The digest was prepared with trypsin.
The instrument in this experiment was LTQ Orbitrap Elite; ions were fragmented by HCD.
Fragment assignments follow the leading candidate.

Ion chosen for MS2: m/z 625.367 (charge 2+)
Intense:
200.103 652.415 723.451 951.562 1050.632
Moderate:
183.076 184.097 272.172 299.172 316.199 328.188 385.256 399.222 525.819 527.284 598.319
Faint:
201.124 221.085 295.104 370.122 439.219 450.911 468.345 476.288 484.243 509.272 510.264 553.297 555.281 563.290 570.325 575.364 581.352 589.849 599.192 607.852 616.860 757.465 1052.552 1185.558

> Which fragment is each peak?
272.172 [y2 +PR], 385.256 [y3 +L], 652.415 [y6 +PGI], 723.451 [y7 +A], 951.562 [y8 +K(succ)], 476.288 [y8²⁺], 1050.632 [y9 +V], 525.819 [y9²⁺], 589.849 [y10²⁺ +Q], 200.103 [b2 +AQ], 299.172 [b3 +V], 527.284 [b4 +K(succ)], 598.319 [b5 +A], 183.076 [b2-NH3], 509.272 [b4-H2O], 570.325 [a5], 616.860 [precursor-NH3²⁺], 328.188 [int. VK(succ)], 399.222 [int. VK(succ)A]

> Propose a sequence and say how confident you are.
1. AQVK(succ)APGILPR - 0.99

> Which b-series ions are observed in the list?
b2, b3, b4 and b5.

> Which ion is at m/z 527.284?
The ion at m/z 527.284 is b4, corresponding to the first 4 residues (AQVK), charge 1+.

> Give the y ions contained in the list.
y2, y3, y6, y7, y8, y9 and y10.

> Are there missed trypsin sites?
No missed sites.